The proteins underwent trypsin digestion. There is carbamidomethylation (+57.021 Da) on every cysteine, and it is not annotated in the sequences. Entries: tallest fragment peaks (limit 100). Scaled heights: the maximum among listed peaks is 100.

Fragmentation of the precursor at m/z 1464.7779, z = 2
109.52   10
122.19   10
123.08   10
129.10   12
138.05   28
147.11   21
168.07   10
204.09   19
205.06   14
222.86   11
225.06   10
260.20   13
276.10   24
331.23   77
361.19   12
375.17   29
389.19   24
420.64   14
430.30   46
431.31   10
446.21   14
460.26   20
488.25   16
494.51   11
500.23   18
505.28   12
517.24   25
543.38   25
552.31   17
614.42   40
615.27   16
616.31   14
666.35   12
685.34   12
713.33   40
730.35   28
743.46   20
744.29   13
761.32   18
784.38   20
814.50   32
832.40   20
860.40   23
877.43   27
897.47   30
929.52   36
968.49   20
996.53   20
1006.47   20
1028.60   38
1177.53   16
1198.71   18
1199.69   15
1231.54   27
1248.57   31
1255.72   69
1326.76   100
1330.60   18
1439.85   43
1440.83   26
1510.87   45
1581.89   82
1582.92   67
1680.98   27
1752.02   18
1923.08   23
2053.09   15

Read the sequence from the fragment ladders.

Converting the precursor at m/z 1464.7779 (2+) to neutral mass gives 2927.541 Da.

Starting from water plus a proton (19.018), the y series reads from the C-terminus:
y1 147.11: +128.09 = K
y2 260.20: +113.09 = L/I
y3 331.23: +71.03 = A
y4 430.30: +99.07 = V
y5 543.38: +113.08 = L/I
y6 614.42: +71.04 = A
y7 743.46: +129.04 = E
y8 814.50: +71.04 = A
y9 929.52: +115.02 = D
y10 1028.60: +99.08 = V
y12 1198.71: +170.11 = a mass that would fit A + V, or G + L/I
y13 1255.72: +57.01 = G
y14 1326.76: +71.04 = A
y15 1439.85: +113.09 = L/I
y16 1510.87: +71.02 = A
y18 1680.98: +170.11 = a mass that would fit A + V, or G + L/I
y19 1752.02: +71.04 = A
y21 1923.08: +171.06 = a mass that would fit G + N
End of the y ladder to MH+: 1005.47 = a gap, left open

b series read N-terminus first; origin at a proton (1.007):
b? 375.17: +374.16 = a gap, left open
b? 488.25: +113.08 = L/I
b? 616.31: +128.06 = Q
b? 730.35: +114.04 = N
b? 877.43: +147.08 = F
b? 1006.47: +129.04 = E
b? 1177.53: +171.06 = a mass that would fit G + N
b? 1248.57: +71.04 = A

Together the steps give [374.16]LQNFE[171.06]A[170.11]ALAG[170.11]VDAEALVALK, with each open stretch written as its mass. L = Leu or Ile.

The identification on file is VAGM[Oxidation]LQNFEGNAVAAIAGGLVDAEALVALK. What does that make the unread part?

The gap of 374.16 is VAGM[Oxidation], calculated 374.162.
The gap of 171.06 is GN, calculated 171.064.
The gap of 170.11 is VA, calculated 170.106.
The gap of 170.11 is GL, calculated 170.106.
The whole peptide comes to 2927.543 Da, against 2927.541 measured.

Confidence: confident
What each peak is:
* 129.10 = y1-H2O
* 147.11 = y1
* 205.06 = int GM[Oxidation]
* 260.20 = y2
* 276.10 = int AGM[Oxidation]
* 331.23 = y3
* 375.17 = b4
* 389.19 = int M[Oxidation]LQ
* 430.30 = y4
* 446.21 = int GM[Oxidation]LQ
* 460.26 = a5
* 488.25 = b5
* 543.38 = y5
* 552.31 = b6-CH4SO
* 614.42 = y6
* 616.31 = b6
* 713.33 = b7-NH3
* 730.35 = b7
* 743.46 = y7
* 814.50 = y8
* 860.40 = b8-NH3
* 877.43 = b8
* 929.52 = y9
* 1006.47 = b9
* 1028.60 = y10
* 1177.53 = b11
* 1198.71 = y12
* 1231.54 = b12-NH3
* 1248.57 = b12
* 1255.72 = y13
* 1326.76 = y14
* 1330.60 = b13-NH3
* 1439.85 = y15
* 1510.87 = y16
* 1680.98 = y18
* 1752.02 = y19
* 1923.08 = y21